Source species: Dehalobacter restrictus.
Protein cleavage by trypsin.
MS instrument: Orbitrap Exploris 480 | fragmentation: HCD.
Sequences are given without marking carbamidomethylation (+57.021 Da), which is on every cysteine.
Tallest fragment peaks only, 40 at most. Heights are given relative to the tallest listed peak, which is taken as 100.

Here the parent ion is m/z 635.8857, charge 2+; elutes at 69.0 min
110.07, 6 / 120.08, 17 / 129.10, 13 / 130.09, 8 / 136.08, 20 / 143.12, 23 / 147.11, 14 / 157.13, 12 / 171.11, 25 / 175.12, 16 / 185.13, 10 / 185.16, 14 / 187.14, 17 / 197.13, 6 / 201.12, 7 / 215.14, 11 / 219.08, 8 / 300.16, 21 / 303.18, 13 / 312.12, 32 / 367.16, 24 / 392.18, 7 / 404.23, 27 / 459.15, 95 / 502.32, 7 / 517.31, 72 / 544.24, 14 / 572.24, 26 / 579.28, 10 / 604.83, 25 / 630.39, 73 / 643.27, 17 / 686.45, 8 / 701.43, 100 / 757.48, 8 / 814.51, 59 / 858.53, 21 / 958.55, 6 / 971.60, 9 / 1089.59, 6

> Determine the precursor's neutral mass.
Taking the proton mass 1.00728 off the m/z and then multiplying by 2 gives 1269.757 Da.

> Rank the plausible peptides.
LGEITAAIIELK
Confidence in the match: 99%

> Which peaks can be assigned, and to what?
y1-H2O	129.10
y1-NH3	130.09
a2	143.12
y1	147.11
b2	171.11
b3	300.16
y4	502.32
y6	686.45
y7	757.48
y8	858.53

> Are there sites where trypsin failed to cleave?
Missed sites: 0.

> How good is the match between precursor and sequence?
Compared with the calculated m/z (635.8845), the error amounts to +1.9 ppm.